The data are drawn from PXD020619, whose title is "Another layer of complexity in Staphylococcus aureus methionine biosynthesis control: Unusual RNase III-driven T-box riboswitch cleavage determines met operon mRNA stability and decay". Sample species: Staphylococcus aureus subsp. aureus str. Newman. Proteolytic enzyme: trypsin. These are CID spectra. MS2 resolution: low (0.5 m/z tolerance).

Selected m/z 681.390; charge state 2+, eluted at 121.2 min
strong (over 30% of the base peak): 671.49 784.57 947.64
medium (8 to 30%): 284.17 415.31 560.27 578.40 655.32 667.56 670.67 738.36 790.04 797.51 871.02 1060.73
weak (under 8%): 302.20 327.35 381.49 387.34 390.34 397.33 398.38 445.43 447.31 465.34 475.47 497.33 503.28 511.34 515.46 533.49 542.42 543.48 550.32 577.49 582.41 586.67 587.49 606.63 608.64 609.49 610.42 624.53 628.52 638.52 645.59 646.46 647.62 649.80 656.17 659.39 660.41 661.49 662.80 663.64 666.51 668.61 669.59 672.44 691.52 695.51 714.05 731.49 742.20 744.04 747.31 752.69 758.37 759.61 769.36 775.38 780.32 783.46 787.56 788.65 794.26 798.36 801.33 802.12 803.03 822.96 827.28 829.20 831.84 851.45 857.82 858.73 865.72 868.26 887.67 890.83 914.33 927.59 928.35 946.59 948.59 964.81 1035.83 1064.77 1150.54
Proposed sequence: STIIYLPEFIR[Label:13C(6)15N(4)]
Match probability: 0.99
Modifications: a heavy SILAC label on R11
Monoisotopic mass: 1360.7630 Da
Protein match: Primosomal protein DnaI (dnaI, A0A0H3K8Y4)
Protein's organism: Staphylococcus aureus
Order not shown by the fragments: S1-T2, E8-F9, I10-R11
Peaks accounted for:
| m/z | ion |
|---|---|
| 671.49 | y5 |
| 784.57 | y6 |
| 947.64 | y7 |
| 1060.73 | y8 |
| 587.49 | y9++ |
| 302.20 | b3 |
| 415.31 | b4 |
| 578.40 | b5 |
| 691.52 | b6 |
| 788.65 | b7 |
| 1064.77 | b9 |
| 284.17 | b3-H2O |
| 397.33 | b4-H2O |
| 560.27 | b5-H2O |
| 387.34 | a4 |
| 948.59 | y7 isotope |